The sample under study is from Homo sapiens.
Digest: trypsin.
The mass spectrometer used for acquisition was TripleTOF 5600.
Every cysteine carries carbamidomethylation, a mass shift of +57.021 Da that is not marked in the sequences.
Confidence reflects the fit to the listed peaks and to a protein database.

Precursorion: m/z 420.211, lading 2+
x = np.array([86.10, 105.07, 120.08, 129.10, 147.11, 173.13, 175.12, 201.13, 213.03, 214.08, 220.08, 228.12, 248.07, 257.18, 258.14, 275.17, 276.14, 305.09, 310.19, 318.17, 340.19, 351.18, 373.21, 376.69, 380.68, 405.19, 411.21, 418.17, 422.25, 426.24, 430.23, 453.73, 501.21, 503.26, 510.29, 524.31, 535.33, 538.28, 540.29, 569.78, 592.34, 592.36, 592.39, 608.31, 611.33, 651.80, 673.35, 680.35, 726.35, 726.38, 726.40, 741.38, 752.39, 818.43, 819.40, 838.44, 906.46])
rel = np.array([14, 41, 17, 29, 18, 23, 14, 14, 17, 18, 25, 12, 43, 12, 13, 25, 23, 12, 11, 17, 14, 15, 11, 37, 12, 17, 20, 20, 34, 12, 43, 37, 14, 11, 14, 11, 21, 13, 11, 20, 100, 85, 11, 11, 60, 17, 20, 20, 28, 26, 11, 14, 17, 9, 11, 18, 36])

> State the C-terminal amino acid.
Lysine, i.e. K.

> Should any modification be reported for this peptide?
No modifications to list.

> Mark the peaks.
147.11 is y1, 275.17 is y2, 422.25 is y3, 535.33 is y4, 592.34 is y5, 752.39 is y6, 376.69 is y6++, 248.07 is b2, 305.09 is b3, 418.17 is b4, 129.10 is y1-H2O, 258.14 is y2-NH3, 220.08 is a2, 86.10 is immonium L/I, 120.08 is immonium F

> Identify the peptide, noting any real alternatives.
#1 SCGLFQK: high

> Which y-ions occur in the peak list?
y1, y2, y3, y4, y5 and y6.

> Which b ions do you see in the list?
b2, b3 and b4.

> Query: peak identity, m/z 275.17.
That peak, m/z 275.17, is y2: the last 2 residues (QK), charge 1+.

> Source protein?
Alpha-fetoprotein (AFP, P02771), residues 415 to 421.